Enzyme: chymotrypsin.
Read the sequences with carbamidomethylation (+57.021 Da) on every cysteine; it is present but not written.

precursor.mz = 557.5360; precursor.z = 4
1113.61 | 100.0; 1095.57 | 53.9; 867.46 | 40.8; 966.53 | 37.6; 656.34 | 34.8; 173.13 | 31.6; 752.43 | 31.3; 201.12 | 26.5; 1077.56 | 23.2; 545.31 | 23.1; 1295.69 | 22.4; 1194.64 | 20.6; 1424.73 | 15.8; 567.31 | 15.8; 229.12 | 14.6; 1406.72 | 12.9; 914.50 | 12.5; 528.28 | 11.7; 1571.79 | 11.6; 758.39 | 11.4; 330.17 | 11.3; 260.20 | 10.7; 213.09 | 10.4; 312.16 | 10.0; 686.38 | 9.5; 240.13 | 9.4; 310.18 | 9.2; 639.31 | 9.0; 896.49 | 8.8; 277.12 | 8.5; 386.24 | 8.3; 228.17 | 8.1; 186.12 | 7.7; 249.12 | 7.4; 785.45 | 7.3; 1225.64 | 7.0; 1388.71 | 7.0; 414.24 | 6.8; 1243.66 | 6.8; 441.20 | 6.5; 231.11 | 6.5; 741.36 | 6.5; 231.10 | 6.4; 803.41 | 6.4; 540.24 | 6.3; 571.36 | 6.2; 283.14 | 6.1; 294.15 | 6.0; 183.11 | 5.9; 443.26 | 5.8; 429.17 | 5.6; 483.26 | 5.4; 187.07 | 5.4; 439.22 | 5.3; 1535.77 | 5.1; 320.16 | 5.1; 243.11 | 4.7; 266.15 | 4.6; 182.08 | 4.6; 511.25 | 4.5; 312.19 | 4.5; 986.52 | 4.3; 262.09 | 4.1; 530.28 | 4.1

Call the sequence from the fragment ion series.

Neutral precursor mass: 2226.115 Da, from m/z 557.5360 at charge 4+.

y ions in order from the C-terminus, measured from water plus a proton (19.018):
y1 182.08: +163.06 = Y
y2 310.18: +128.10 = K
y3 439.22: +129.04 = E
y4 567.31: +128.09 = K
y6 752.43: +185.12 = a gap (could be G + K, in either order)
y7 867.46: +115.03 = D
y8 966.53: +99.07 = V
y9 1095.57: +129.04 = E
y10 1194.64: +99.07 = V
y11 1295.69: +101.05 = T
y12 1424.73: +129.04 = E
y13 1571.79: +147.06 = F
Gap between the last y ion and the whole peptide (MH+): 655.33 = a gap of unknown composition

b series, read from the N-terminus, starting from a proton (1.007):
b2 228.17: +227.16 = a gap (could be K + V, in either order)
b? 414.24: +186.07 = a gap (could be W, or A + D, or E + G, in either order)
b? 528.28: +114.04 = N
b? 656.34: +128.06 = Q
b? 803.41: +147.07 = F

Sequence with mass gaps: [227.16 Da][186.07 Da]NQFETVEVD[185.12 Da]KEKY.

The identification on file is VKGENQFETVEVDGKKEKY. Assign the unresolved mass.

227.16 = VK (calculated 227.163)
186.07 = GE (calculated 186.064)
185.12 = GK (calculated 185.116)
Calculated mass 2226.117 Da; observed 2226.115 Da.

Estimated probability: 99%
Peak labels: 182.08 -> y1; 310.18 -> y2; 439.22 -> y3; 567.31 -> y4; 752.43 -> y6; 867.46 -> y7; 966.53 -> y8; 1095.57 -> y9; 1194.64 -> y10; 1295.69 -> y11; 1424.73 -> y12; 1571.79 -> y13; 228.17 -> b2; 414.24 -> b4; 528.28 -> b5; 656.34 -> b6; 803.41 -> b7; 1077.56 -> y9-18; 1406.72 -> y12-18; 511.25 -> b5-17; 639.31 -> b6-17; 320.16 -> b6-17^2; 386.24 -> a4; 173.13 -> internal TV-28; 183.11 -> internal TV-18; 186.12 -> internal KG; 187.07 -> internal GE; 201.12 -> internal TV; 213.09 -> internal ET-18; 229.12 -> internal VE; 231.10 -> internal ET; 243.11 -> internal NQ; 249.12 -> internal FE-28; 277.12 -> internal FE; 312.16 -> internal ETV-18; 330.17 -> internal ETV; 429.17 -> internal GENQ; 443.26 -> internal GKKE